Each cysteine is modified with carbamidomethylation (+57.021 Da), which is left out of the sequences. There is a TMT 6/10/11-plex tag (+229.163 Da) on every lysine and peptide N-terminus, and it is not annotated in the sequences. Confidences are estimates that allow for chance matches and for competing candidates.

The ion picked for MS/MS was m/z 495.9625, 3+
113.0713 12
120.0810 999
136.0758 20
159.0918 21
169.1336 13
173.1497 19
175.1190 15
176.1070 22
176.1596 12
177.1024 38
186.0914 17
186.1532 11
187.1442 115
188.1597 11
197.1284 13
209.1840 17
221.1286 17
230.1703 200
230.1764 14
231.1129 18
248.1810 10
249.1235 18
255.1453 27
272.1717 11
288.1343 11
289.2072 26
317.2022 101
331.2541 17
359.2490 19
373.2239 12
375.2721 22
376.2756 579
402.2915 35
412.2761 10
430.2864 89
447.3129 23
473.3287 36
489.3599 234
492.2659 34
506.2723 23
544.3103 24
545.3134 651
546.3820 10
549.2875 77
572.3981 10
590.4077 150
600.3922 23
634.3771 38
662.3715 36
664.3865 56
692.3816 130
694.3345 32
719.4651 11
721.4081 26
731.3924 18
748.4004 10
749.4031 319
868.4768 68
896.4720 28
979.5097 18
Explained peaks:
ion	m/z
y1 +K	376.2756
y2 +I	489.3599
y3 +T	590.4077
b1 +S	317.2022
b2 +L	430.2864
b3 +D	545.3134
b4 +F	692.3816
b5 +G	749.4031
b6 +F	896.4720
y1-NH3	359.2490
y3-H2O	572.3981
y4-H2O	719.4651
b2-H2O	412.2761
b5-H2O	731.3924
b7-H2O	979.5097
a1	289.2072
a2	402.2915
a4	664.3865
a5	721.4081
a6	868.4768
internal-FT-CO	221.1286
internal-FT-H2O	231.1129
internal-FT	249.1235
Imm-F	120.0810
cleaved tag	230.1703
Best hit: SLDFGFTIK - almost certain
PTMs: only the fixed ones; Error: +0.8 ppm; Matched intensity: 82%; Bonds covered: 8 of 8; Protein match: LIM domain only protein 7 (LMO7, Q8WWI1); Species: Homo sapiens; Measured neutral mass: 1484.866 Da; Order not shown by the fragments: none

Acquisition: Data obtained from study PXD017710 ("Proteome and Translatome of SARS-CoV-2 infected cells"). Taxonomy: Homo sapiens. The sample: run type: fraction series; material: cells; fraction: 7. Digestion of the proteins employed trypsin. Recorded with HCD fragmentation (instrument: Q Exactive HF).